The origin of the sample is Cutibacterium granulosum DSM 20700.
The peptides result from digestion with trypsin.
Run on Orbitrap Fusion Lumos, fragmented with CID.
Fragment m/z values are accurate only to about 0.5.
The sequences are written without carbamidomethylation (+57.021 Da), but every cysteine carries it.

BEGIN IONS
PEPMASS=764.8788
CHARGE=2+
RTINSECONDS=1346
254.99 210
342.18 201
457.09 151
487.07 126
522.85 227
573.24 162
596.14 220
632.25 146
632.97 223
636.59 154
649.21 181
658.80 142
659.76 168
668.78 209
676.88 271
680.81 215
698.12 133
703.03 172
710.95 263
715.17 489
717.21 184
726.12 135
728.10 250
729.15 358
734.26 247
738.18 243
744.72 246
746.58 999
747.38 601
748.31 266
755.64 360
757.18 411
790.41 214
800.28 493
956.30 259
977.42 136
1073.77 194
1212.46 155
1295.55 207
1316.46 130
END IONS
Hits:
1) IVVNM[Oxidation]GVGDAAHDSK | 0.90
Modifications: oxidation on M5; Formula: C63H105N19O23S; Error: +5.2 ppm; Matched intensity: 22%; Cleavages seen: 4 of 14; From protein: Large ribosomal subunit protein uL5 (rplE, U1ETN9); Protein positions: 46-60; Protein's organism: Cutibacterium granulosum; Stretches of unproven order: I1-V2, V3-M5, G6-V7, G8-D13, S14-K15
What each peak is: {"573.24": "b5", "658.80": "y13 2+", "726.12": "y7-NH3", "729.15": "b7", "755.64": "parent-H2O 2+", "800.28": "y8", "956.30": "y10", "1295.55": "b13", "1316.46": "y13"}